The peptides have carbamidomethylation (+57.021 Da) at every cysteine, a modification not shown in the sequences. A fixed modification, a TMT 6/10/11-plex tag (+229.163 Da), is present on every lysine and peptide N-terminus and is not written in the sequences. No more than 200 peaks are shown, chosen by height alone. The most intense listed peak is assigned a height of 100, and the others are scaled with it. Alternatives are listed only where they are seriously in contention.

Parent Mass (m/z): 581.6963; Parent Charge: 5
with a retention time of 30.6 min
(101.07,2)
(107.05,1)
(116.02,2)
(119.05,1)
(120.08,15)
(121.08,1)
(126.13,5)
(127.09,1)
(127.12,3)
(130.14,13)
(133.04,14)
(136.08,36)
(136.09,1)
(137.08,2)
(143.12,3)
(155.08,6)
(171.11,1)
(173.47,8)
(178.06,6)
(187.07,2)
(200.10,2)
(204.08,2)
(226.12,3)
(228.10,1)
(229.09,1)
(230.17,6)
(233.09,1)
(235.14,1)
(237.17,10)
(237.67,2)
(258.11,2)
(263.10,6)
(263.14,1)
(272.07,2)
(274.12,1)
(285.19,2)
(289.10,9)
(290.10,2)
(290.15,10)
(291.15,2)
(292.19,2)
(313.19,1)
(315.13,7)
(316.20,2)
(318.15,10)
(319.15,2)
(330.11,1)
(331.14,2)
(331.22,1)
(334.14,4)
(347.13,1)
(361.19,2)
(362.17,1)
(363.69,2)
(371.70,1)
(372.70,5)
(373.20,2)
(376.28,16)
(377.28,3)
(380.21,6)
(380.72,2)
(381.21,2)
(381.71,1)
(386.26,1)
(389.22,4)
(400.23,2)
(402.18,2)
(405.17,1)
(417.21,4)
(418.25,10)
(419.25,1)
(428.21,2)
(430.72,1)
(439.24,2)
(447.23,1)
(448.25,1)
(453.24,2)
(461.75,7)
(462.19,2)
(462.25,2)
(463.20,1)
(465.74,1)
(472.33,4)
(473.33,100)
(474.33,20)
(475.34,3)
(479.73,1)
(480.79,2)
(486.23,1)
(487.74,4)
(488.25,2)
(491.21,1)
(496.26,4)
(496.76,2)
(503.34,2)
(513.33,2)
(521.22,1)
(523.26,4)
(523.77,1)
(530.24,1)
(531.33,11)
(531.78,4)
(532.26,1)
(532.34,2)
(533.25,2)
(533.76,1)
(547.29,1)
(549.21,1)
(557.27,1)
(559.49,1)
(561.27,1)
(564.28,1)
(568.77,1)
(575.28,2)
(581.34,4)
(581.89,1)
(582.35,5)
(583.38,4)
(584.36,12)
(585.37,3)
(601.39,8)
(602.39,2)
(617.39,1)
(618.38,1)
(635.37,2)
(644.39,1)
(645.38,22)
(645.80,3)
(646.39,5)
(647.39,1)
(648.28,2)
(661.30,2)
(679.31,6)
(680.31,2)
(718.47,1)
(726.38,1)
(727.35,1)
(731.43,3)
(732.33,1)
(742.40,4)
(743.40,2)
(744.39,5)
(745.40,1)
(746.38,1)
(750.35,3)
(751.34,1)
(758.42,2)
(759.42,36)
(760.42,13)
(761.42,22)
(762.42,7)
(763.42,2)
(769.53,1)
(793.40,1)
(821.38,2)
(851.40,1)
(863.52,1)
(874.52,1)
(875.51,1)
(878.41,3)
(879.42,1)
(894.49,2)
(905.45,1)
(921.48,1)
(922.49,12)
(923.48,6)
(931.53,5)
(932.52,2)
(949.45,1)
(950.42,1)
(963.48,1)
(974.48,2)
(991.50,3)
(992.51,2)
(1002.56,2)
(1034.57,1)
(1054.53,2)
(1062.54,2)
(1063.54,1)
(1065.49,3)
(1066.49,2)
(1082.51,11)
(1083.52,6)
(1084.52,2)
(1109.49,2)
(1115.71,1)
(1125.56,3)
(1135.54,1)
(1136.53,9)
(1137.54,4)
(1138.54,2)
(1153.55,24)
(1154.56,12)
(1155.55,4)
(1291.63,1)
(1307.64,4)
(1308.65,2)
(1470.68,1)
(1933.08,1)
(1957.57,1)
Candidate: TSLNNYCAPGYVFDAAGICQPK
Confidence in the match: secure
Molecular formula: C123[13C]8H200N30[15N]2O38S2; Share of listed intensity explained: 75%; Neutral mass: 2903.445 Da; Stretches of unproven order: P9-G10, V12-A15
Fragment matches:
- y1, 376.28
- y2, 473.33
- y2^2, 237.17
- y3, 601.39
- y4, 761.42
- y5, 874.52
- y6, 931.53
- y7, 1002.56
- b1, 331.22
- b2, 418.25
- b3, 531.33
- b4, 645.38
- b5, 759.42
- b6, 922.49
- b7, 1082.51
- b8, 1153.55
- b10, 1307.64
- b11, 1470.68
- y3-H2O, 583.38
- y3-NH3, 584.36
- y4-NH3, 744.39
- y4-NH3^2, 372.70
- b3-H2O, 513.33
- b5-NH3, 742.40
- b6-NH3, 905.45
- b7-NH3, 1065.49
- b8-H2O, 1135.54
- b8-NH3, 1136.53
- a3, 503.34
- a5, 731.43
- a6, 894.49
- a8, 1125.56
- int PG-CO, 127.09
- int GI-CO, 143.12
- int PG, 155.08
- int GI, 171.11
- int DA, 187.07
- int AAG, 200.10
- int QP, 226.12
- int NN, 229.09
- int DAA, 258.11
- int FD, 263.10
- int IC, 274.12
- int CQ, 289.10
- int AAGI, 313.19
- int DAAG, 315.13
- int PGY, 318.15
- int GIC, 331.14
- int FDA, 334.14
- int VFD, 362.17
- int ICQ, 402.18
- int PGYV, 417.21
- int PGYVF, 564.28
- int PGYVFD, 679.31
- Imm-Q, 101.07
- Imm-F, 120.08
- Imm-C(cam), 133.04
- Imm-Y, 136.08
- tag ion, 230.17
- reporter ion, 126.13
- reporter ion, 127.12
- reporter ion, 130.14
- Imm-F+i, 121.08
- Imm-Y+i, 137.08
- y2^2+i, 237.67
- int CQ+i, 290.10
- int PGY+i, 319.15
- y4-NH3^2+i, 373.20
- y1+i, 377.28
- b2+i, 419.25
- y2+i, 474.33
- y2+2i, 475.34
- b3+i, 532.34
- y3-NH3+i, 585.37
- y3+i, 602.39
- b4+i, 646.39
- b4+2i, 647.39
- int PGYVFD+i, 680.31
- b5-NH3+i, 743.40
- y4-NH3+i, 745.40
- b5+i, 760.42
- y4+i, 762.42
- y4+2i, 763.42
- b6+i, 923.48
- b7-NH3+i, 1066.49
- b7+i, 1083.52
- b7+2i, 1084.52
- b8-NH3+i, 1137.54
- b8-NH3+2i, 1138.54
- b8+i, 1154.56
- b8+2i, 1155.55
- b10+i, 1308.65

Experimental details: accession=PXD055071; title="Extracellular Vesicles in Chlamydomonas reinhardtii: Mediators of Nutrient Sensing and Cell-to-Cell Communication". The sample was taken from Chlamydomonas reinhardtii. The sample: material: extracellular vesicles from culture medium. The protease used was trypsin. The spectra come from Orbitrap Fusion, and fragmentation was by HCD.